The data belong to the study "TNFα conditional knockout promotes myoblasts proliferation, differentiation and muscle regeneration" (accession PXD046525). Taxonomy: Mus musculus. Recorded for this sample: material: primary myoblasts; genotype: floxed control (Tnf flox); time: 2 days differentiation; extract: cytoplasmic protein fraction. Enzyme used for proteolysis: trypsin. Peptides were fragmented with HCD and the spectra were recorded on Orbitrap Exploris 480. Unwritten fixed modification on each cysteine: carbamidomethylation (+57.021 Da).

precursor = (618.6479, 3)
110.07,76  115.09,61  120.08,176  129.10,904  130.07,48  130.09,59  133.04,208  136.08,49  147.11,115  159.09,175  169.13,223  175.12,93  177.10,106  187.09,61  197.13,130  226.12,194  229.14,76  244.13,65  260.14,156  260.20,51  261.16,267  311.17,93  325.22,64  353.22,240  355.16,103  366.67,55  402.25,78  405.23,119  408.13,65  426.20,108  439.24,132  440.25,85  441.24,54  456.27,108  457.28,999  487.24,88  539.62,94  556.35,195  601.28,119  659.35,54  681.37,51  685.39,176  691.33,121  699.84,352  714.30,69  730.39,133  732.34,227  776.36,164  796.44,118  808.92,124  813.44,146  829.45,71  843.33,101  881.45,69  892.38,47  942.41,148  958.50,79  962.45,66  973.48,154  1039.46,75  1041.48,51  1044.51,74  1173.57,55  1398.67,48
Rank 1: MKPVPQEACQEVPVNK
How sure: confident, 99%
PTMs: only the fixed ones | Formula: C79H132N22O25S2 | Calculated monoisotopic mass: 1852.9175 Da | Mass error: +2.3 ppm | Intensity explained: 64% | Cleavages seen: 11 of 15 | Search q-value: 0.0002 | Observed mass: 1852.922 Da | Specificity: one end was not made by the enzyme
Annotated peaks: {"y1": 147.11, "y2": 261.16, "y4": 457.28, "y4(2+)": 229.14, "y5": 556.35, "y6": 685.39, "y7": 813.44, "y8": 973.48, "y8(2+)": 487.24, "y9": 1044.51, "y12": 1398.67, "y12(2+)": 699.84, "b2": 260.14, "b4": 456.27, "b6": 681.37, "b8": 881.45, "b8(2+)": 441.24, "b9": 1041.48, "y1-18": 129.10, "y1-17": 130.09, "y2-17": 244.13, "y4-17": 440.25, "y12-17(2+)": 691.33, "b4-17": 439.24, "internal-PV-28": 169.13, "internal-PV": 197.13, "internal-PQ": 226.12, "internal-PVN": 311.17, "internal-KPV": 325.22, "internal-PQE": 355.16, "internal-PQEA": 426.20, "Imm-C(cam)": 133.04}